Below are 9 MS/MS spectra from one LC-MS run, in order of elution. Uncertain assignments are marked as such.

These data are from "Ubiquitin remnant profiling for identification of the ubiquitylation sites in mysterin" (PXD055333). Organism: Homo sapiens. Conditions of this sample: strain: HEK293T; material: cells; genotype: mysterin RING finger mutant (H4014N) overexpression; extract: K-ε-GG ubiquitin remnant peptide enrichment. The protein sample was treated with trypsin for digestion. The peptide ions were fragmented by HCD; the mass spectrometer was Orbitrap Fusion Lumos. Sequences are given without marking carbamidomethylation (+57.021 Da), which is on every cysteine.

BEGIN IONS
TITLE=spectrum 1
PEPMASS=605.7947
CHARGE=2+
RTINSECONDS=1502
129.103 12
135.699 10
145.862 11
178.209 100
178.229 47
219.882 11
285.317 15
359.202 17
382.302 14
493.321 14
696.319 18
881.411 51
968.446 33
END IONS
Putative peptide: K[GG]SGQSYSPSR
Probability: 0.90
Next best: nothing close
Calculated mass: 1209.5738 Da
Share of listed intensity explained: 34%
Source protein: ATPase WRNIP1 (WRNIP1, Q96S55)
Protein's organism: Homo sapiens
Measured neutral mass: 1209.575 Da
Assignments: y3 359.202, y6 696.319, y8 881.411, y9 968.446

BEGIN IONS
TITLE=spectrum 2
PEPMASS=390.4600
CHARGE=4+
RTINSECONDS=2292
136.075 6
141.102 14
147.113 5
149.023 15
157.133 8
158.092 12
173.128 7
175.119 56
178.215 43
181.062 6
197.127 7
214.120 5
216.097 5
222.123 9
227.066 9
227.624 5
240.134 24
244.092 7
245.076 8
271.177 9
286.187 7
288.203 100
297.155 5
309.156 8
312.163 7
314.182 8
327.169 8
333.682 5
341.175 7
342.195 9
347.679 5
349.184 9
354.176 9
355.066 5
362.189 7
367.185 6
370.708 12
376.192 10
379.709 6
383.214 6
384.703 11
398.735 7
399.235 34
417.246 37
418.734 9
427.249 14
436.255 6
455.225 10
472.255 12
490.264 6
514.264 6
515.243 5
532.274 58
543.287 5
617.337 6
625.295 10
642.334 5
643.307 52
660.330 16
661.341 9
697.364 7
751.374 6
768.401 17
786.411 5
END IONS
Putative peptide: EKSQK[GG]AIQDEIR
Probability: 0.95
Next best: nothing close
Calculated mass: 1557.8111 Da
Share of listed intensity explained: 62%
Source protein: Mitotic spindle assembly checkpoint protein MAD2A (MAD2L1, Q13257)
Protein's organism: Homo sapiens
Measured neutral mass: 1557.811 Da
Assignments: y1-NH3 158.092, y1 175.119, SQ internal 216.097, DE-H2O internal 227.066, b2-H2O 240.134, QD internal 244.092, DE internal 245.076, y2-NH3 271.177, K[GG]A-CO internal 286.187, y2 288.203, K[GG]A internal 314.182, b3-H2O 327.169, b5-H2O 2+ 349.184, b6-H2O 2+ 384.703, y3-H2O 399.235, y3 417.246, b4-H2O 455.225, y4-H2O 514.264, y4-NH3 515.243, y4 532.274, y10-H2O 2+ 642.334, y5-NH3 643.307, y5 660.330, b5-H2O 697.364, b6-H2O 768.401, b6 786.411

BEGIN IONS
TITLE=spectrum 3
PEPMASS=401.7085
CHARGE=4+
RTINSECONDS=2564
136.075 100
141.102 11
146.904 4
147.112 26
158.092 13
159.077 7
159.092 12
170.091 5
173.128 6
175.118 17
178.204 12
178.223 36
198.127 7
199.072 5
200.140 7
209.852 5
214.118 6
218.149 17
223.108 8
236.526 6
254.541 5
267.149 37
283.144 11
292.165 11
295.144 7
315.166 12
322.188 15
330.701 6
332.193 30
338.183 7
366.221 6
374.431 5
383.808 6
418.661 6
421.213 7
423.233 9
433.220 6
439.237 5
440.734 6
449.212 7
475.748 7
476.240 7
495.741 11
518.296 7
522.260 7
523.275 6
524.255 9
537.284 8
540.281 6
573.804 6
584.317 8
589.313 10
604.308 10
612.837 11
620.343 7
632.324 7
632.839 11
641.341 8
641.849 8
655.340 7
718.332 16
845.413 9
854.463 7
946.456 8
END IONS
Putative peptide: FFYKEK[GG]ESVNAK
Probability: 0.50
Next best: FFYK[GG]EKESVNAK (0.50)
Source protein: Ubiquitin carboxyl-terminal hydrolase 14 (USP14, P54578)
Protein's organism: Homo sapiens
Measured neutral mass: 1602.805 Da
Assignments for the first candidate: Imm-Y 136.075, y1 147.112, y2-H2O 200.140, y2 218.149, a2 267.149, b2 295.144, y3-NH3 315.166, y3 332.193, FYK internal 439.237, y5 518.296, y9 2+ 573.804, y10 2+ 655.340

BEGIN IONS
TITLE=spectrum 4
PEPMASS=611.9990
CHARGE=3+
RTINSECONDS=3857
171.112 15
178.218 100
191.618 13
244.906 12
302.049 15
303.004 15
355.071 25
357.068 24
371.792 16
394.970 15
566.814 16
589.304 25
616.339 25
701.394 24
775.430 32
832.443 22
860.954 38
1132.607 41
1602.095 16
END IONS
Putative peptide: IGDFGLVTSLK[GG]NDGKR
Probability: 0.65
Next best: IGDFGLVTSLKNDGK[GG]R (0.25)
Source protein: Interferon-induced, double-stranded RNA-activated protein kinase (EIF2AK2, P19525)
Protein's organism: Homo sapiens
Measured neutral mass: 1832.975 Da
Assignments for the first candidate: b2 171.112, y9 2+ 566.814, y5 589.304, y10 2+ 616.339, y12 2+ 701.394, y14 2+ 832.443, y15 2+ 860.954, y9 1132.607

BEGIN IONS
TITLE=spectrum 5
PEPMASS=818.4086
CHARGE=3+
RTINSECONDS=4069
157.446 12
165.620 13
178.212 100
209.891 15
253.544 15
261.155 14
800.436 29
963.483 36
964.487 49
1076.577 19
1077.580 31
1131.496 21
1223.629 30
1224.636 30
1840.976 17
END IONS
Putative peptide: VK[GG]SGAWDESGVFIYTTSNHIK
Probability: 0.90
Next best: nothing close
Calculated mass: 2452.2023 Da
Share of listed intensity explained: 38%
Source protein: Coatomer subunit alpha (COPA, P53621)
Protein's organism: Homo sapiens
Measured neutral mass: 2452.204 Da
Assignments: y7 800.436, y8 963.483, y9 1076.577, b10 1131.496, y10 1223.629, y10 13C 1224.636

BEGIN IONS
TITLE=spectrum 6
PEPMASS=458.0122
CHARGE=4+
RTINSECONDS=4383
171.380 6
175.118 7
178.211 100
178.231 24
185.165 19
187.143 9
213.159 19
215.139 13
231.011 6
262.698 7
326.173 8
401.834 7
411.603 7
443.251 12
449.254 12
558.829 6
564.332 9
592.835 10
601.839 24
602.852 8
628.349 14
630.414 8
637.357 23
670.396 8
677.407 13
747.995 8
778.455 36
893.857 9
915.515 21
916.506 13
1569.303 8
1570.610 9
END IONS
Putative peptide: VLETLASSLHTLK[GG]FR
Probability: 0.99
Next best: nothing close
Calculated mass: 1828.0207 Da
Share of listed intensity explained: 50%
Source protein: Leucine-rich repeat-containing protein 41 (LRRC41, Q15345)
Protein's organism: Homo sapiens
Measured neutral mass: 1828.020 Da
Assignments: y1 175.118, a2 185.165, TL-CO internal 187.143, b2 213.159, TL internal 215.139, b4 443.251, y6-H2O 2+ 449.254, y3 564.332, y9-H2O 2+ 592.835, y9 2+ 601.839, y10-H2O 2+ 628.349, y10 2+ 637.357, y4 677.407, y5 778.455, y6 915.515

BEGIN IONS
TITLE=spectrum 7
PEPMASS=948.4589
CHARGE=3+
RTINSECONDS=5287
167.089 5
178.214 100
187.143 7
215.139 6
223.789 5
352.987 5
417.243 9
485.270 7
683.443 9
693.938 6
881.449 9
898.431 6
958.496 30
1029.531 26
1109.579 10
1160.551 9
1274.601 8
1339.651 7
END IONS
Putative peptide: TLIK[GG]LCYDAFTENMAGENQLLER
Probability: 0.90
Next best: nothing close
Calculated mass: 2842.3630 Da
Share of listed intensity explained: 43%
Source protein: DNA-dependent protein kinase catalytic subunit (PRKDC, P78527)
Protein's organism: Homo sapiens
Measured neutral mass: 2842.355 Da
Assignments: a2 187.143, b2 215.139, y3 417.243, b5 683.443, y8 958.496, y9 1029.531, y10 1160.551, y11 1274.601, b10 1339.651

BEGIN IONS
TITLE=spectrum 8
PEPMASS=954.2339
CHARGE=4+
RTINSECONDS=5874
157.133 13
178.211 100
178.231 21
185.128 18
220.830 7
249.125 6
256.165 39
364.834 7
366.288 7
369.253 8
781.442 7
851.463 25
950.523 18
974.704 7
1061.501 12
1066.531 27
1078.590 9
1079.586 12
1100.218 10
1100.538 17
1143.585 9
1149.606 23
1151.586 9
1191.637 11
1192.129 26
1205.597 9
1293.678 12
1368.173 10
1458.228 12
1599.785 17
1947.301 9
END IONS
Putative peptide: AIALFTPDACGLSDPAHVESLQEK[GG]AQVALTEYVR
Probability: 0.90
Next best: nothing close
Calculated mass: 3812.9043 Da
Share of listed intensity explained: 46%
Source protein: Nuclear receptor subfamily 2 group F member 6 (NR2F6, P10588)
Protein's organism: Homo sapiens
Measured neutral mass: 3812.906 Da
Assignments: a2 157.133, b2 185.128, b3 256.165, b4 369.253, y7 851.463, y8 950.523, y28 3+ 1066.531, y9 1078.590, y9 13C 1079.586, y29 3+ 1100.218, y10 1149.606, y20 2+ 1191.637, y20 2+ 13C 1192.129

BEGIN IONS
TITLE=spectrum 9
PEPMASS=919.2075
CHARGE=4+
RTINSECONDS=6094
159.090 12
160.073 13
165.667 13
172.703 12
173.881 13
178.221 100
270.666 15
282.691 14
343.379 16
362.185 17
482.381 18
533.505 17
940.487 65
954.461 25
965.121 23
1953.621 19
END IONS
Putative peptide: DILLCDPIPLDTEVTALSEDEYFSAGVVK[GG]GHR
Probability: 0.60
Next best: nothing close
Measured neutral mass: 3672.801 Da
Assignments: b8 940.487, y16 2+ 954.461